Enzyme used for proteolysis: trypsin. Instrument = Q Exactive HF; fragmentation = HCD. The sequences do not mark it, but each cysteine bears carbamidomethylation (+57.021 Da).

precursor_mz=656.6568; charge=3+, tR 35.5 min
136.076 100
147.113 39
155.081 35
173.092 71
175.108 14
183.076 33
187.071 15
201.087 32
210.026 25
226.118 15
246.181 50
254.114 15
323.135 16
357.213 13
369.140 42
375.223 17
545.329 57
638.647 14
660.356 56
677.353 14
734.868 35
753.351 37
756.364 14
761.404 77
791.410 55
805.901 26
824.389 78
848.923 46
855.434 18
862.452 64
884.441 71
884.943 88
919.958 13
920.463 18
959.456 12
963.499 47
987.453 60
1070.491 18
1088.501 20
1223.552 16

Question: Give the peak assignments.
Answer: {"y1": 147.11, "y2": 246.18, "y3": 375.22, "y5": 545.33, "y6": 660.36, "y7": 761.40, "y8": 862.45, "y9": 963.50, "y12 2+": 677.35, "y13 2+": 734.87, "y14 2+": 791.41, "y15 2+": 848.92, "y16 2+": 884.44, "y17 2+": 919.96, "b2": 201.09, "y3-H2O": 357.21, "b2-H2O": 183.08, "b3-H2O": 254.11, "b4-H2O": 369.14, "b7-H2O": 753.35, "b8-H2O": 824.39, "b9-H2O": 987.45, "b10-H2O": 1088.50, "a2": 173.09, "internal AD": 187.07, "Imm-Y": 136.08, "y16 2+ M+1": 884.94, "y17 2+ M+1": 920.46}

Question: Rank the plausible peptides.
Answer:
- EAADLDRAYTTTDGLEVK, 99%

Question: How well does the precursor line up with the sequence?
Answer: The calculated m/z is 656.6567, so the error is +0.1 ppm.

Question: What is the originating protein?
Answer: Aconitate hydratase (acnA, Q0K8F1), residues 407 to 424.

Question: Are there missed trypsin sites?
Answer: Missed cleavages: 1; C-terminal to R7.

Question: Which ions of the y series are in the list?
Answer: y1, y2, y3, y5, y6, y7, y8, y9, y12, y13, y14, y15, y16 and y17.